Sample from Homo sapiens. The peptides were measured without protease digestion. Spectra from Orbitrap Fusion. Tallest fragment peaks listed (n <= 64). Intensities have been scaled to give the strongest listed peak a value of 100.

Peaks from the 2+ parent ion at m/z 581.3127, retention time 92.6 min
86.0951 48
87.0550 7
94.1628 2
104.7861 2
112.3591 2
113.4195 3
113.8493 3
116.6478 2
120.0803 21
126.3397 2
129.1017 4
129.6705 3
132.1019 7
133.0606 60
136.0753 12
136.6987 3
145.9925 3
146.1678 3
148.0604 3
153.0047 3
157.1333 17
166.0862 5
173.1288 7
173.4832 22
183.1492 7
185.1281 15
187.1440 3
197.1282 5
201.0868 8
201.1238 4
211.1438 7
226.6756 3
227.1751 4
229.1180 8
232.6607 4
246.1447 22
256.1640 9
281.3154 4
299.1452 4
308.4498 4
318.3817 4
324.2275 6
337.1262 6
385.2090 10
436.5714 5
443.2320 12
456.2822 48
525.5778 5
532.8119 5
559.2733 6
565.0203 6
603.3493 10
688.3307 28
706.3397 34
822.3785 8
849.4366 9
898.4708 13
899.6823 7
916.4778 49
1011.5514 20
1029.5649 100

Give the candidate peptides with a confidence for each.
1. ALAESSFPLLN: 0.99

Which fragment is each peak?
86.0951 immonium L/I, 87.0550 immonium N, 120.0803 immonium F, 133.0606 y1, 157.1333 a2, 183.1492 internal-PL-CO, 185.1281 b2, 201.0868 internal-AE, 211.1438 internal-PL, 227.1751 internal-LL, 229.1180 y2-NH3, 246.1447 y2, 256.1640 b3, 324.2275 internal-PLL, 385.2090 b4, 456.2822 y4, 559.2733 b6, 603.3493 y5, 688.3307 b7-H2O, 706.3397 b7, 898.4708 b9-H2O, 916.4778 b9, 1011.5514 b10-H2O, 1029.5649 b10

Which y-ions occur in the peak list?
y1, y2, y4 and y5.